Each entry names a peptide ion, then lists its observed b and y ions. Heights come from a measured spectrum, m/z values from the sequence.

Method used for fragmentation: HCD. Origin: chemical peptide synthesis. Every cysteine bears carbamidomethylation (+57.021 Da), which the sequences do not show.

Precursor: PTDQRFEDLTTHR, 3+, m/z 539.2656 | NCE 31
> 175.119:23 <y1>
> 199.108:7 <b2>
> 207.116:3 <y3 2+>
> 257.640:3 <y4 2+>
> 312.178:5 <y2>
> 314.135:5 <b3>
> 314.182:3 <y5 2+>
> 413.226:8 <y3>
> 437.706:7 <b7 2+>
> 495.220:15 <b8 2+>
> 514.273:15 <y4>
> 587.802:4 <y9 2+>
> 627.357:15 <y5>
> 651.831:74 <y10 2+>
> 709.345:41 <y11 2+>
> 742.384:9 <y6>
> 759.868:100 <y12 2+>
> 871.427:3 <y7>
> 874.405:3 <b7>
> 989.432:6 <b8>
> 1304.612:2 <b11>

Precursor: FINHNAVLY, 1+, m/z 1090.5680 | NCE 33
> 261.160:5 <b2>
> 375.203:9 <b3>
> 512.262:31 <b4>
> 626.305:70 <b5>
> 697.342:100 <b6>
> 716.373:9 <y6>
> 796.410:62 <b7>
> 830.416:4 <y7>
> 909.494:20 <b8>

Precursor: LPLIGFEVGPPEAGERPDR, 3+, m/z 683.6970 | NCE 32
> 175.119:13 <y1>
> 211.144:44 <b2>
> 324.228:33 <b3>
> 387.199:5 <y3>
> 400.704:5 <y7 2+>
> 437.312:5 <b4>
> 494.334:1 <b5>
> 543.300:2 <y4>
> 562.278:12 <y10 2+>
> 590.789:27 <y11 2+>
> 640.323:28 <y12 2+>
> 704.844:18 <y13 2+>
> 770.445:1 <b7>
> 778.379:24 <y14 2+>
> 800.401:1 <y7>
> 806.889:100 <y15 2+>
> 863.431:53 <y16 2+>
> 919.973:30 <y17 2+>
> 968.500:7 <y18 2+>
> 1026.496:2 <y9>
> 1123.549:1 <y10>

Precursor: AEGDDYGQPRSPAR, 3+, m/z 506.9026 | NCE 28
> 175.119:1 <y1>
> 201.087:16 <b2>
> 258.108:2 <b3>
> 342.201:3 <y6 2+>
> 343.209:1 <y3>
> 373.135:1 <b4>
> 406.230:1 <y7 2+>
> 430.241:1 <y4>
> 434.741:12 <y8 2+>
> 516.273:15 <y9 2+>
> 573.786:13 <y10 2+>
> 631.300:7 <y11 2+>
> 659.810:100 <y12 2+>
> 724.332:7 <y13 2+>

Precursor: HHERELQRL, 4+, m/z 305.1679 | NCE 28
> 132.102:15 <y1>
> 138.066:100 <b2 2+>
> 187.428:14 <b4 3+>
> 202.587:5 <b3 2+>
> 230.442:51 <b5 3+>
> 268.137:66 <b6 3+>
> 275.125:63 <b2>
> 280.638:92 <b4 2+>
> 288.203:86 <y2>
> 345.159:93 <b5 2+>
> 362.857:11 <b8 3+>
> 401.701:19 <b6 2+>
> 416.262:51 <y3>
> 465.731:7 <b7 2+>
> 472.270:20 <y7 2+>
> 658.388:6 <y5>

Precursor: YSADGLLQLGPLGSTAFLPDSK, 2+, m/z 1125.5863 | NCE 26
> 147.113:1 <y1>
> 234.145:11 <y2>
> 437.167:2 <b4>
> 446.225:87 <y4>
> 559.309:21 <y5>
> 607.272:12 <b6>
> 706.377:8 <y6>
> 720.356:12 <b7>
> 777.414:8 <y7>
> 848.415:15 <b8>
> 878.462:5 <y8>
> 961.499:24 <b9>
> 965.494:4 <y9>
> 1000.539:6 <y20 2+>
> 1018.520:9 <b10>
> 1022.515:15 <y10>
> 1228.657:2 <b12>
> 1232.652:41 <y12>
> 1289.674:100 <y13>
> 1402.758:39 <y14>
> 1530.816:25 <y15>
> 1544.796:2 <b16>
> 1643.900:18 <y16>
> 1691.864:5 <b17>
> 1804.948:12 <b18>
> 1814.006:2 <y18>

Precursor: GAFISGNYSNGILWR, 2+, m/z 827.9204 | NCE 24
> 175.119:20 <y1>
> 276.134:79 <b3>
> 361.198:13 <y2>
> 389.218:25 <b4>
> 474.282:34 <y3>
> 476.250:22 <b5>
> 644.388:9 <y5>
> 647.315:5 <b7>
> 690.357:18 <y12 2+>
> 758.431:14 <y6>
> 763.891:22 <y13 2+>
> 845.463:43 <y7>
> 897.410:6 <b9>
> 1008.526:22 <y8>
> 1122.569:17 <y9>
> 1179.591:53 <y10>
> 1266.623:100 <y11>
> 1379.707:11 <y12>

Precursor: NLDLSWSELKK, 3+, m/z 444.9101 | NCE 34
> 147.113:23 <y1>
> 194.650:3 <y3 2+>
> 228.134:22 <b2>
> 275.208:34 <y2>
> 302.687:10 <y5 2+>
> 343.161:7 <b3>
> 388.292:34 <y3>
> 395.727:15 <y6 2+>
> 439.243:28 <y7 2+>
> 456.245:3 <b4>
> 495.785:8 <y8 2+>
> 517.334:24 <y4>
> 553.298:10 <y9 2+>
> 604.366:100 <y5>
> 790.446:42 <y6>
> 877.478:81 <y7>
> 990.562:3 <y8>
> 1105.589:3 <y9>

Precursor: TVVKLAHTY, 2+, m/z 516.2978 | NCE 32
> 182.081:23 <y1>
> 201.123:100 <b2>
> 283.129:37 <y2>
> 300.192:10 <b3>
> 366.706:5 <y6 2+>
> 375.237:19 <b7 2+>
> 416.240:29 <y7 2+>
> 420.188:24 <y3>
> 425.761:22 <b8 2+>
> 428.287:3 <b4>
> 465.774:7 <y8 2+>
> 491.225:17 <y4>
> 541.371:7 <b5>
> 604.309:31 <y5>
> 612.408:8 <b6>
> 732.404:48 <y6>
> 749.467:25 <b7>
> 831.472:87 <y7>
> 930.541:2 <y8>

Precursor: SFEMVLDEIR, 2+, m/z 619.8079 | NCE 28
> 175.119:9 <y1>
> 235.108:68 <b2>
> 288.203:13 <y2>
> 323.182:1 <y5 2+>
> 364.150:65 <b3>
> 372.716:3 <y6 2+>
> 417.246:14 <y3>
> 438.236:1 <y7 2+>
> 495.191:22 <b4>
> 502.758:1 <y8 2+>
> 532.273:43 <y4>
> 594.259:10 <b5>
> 645.357:100 <y5>
> 707.343:2 <b6>
> 744.425:67 <y6>
> 822.370:1 <b7>
> 875.466:66 <y7>
> 951.413:1 <b8>
> 1004.508:68 <y8>
> 1151.577:1 <y9>

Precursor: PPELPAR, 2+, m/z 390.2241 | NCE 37
> 175.119:48 <y1>
> 195.113:5 <b2>
> 246.156:3 <y2>
> 324.155:6 <b3>
> 341.698:16 <y6 2+>
> 343.209:63 <y3>
> 437.239:6 <b4>
> 456.293:91 <y4>
> 585.336:79 <y5>
> 682.388:100 <y6>

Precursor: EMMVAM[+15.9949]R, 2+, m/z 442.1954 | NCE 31
> 175.119:12 <y1>
> 246.634:4 <y4 2+>
> 261.090:20 <b2>
> 312.154:6 <y5 2+>
> 322.154:11 <y2>
> 392.131:3 <b3>
> 393.191:100 <y3>
> 492.260:64 <y4>
> 623.300:59 <y5>
> 754.341:3 <y6>

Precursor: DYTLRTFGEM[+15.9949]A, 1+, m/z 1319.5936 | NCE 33
> 237.090:12 <y2>
> 279.098:23 <b2>
> 380.145:83 <b3>
> 423.154:12 <y4>
> 493.229:11 <b4>
> 570.223:10 <y5>
> 649.330:76 <b5>
> 671.271:14 <y6>
> 750.378:24 <b6>
> 827.372:6 <y7>
> 897.446:12 <b7>
> 954.468:10 <b8>
> 1041.503:7 <y9>
> 1083.510:100 <b9>
> 1204.567:60 <y10>
> 1230.546:13 <b10>